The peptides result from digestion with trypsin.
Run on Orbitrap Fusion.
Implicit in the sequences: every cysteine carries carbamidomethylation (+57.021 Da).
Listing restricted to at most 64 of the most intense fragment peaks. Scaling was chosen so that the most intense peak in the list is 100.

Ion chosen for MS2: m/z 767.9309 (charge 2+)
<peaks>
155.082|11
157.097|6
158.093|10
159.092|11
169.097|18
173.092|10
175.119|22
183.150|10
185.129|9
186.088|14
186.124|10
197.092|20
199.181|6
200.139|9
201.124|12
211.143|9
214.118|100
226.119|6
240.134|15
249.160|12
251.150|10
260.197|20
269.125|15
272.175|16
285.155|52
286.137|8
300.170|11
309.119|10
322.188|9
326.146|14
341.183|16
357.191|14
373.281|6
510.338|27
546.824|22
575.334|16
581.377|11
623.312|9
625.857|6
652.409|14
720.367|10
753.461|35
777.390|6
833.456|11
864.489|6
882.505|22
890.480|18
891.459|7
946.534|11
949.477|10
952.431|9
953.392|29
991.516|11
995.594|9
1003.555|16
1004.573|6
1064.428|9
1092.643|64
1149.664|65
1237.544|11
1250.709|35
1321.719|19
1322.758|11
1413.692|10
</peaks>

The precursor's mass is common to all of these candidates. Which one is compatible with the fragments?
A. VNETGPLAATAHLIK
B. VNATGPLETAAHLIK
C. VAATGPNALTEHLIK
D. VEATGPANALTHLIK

B, namely VNATGPLETAAHLIK. Matches (b and y ions) = 6 for A, 16 for B, 3 for C and 3 for D.

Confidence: very high
Fragment ions:
155.082 → int(GP)
158.093 → int(NA-CO)
173.092 → int(AT)
183.150 → int(PL-CO)
186.088 → int(NA)
186.124 → a2
197.092 → b2-NH3
211.143 → int(PL)
214.118 → b2
251.150 → int(HL)
260.197 → y2
285.155 → b3
322.188 → int(AHL)
373.281 → y3
510.338 → y4
546.824 → y10(2+)
575.334 → y11(2+)
581.377 → y5
625.857 → y12(2+)
652.409 → y6
753.461 → y7
864.489 → y8-H2O
882.505 → y8
995.594 → y9
1092.643 → y10
1149.664 → y11
1250.709 → y12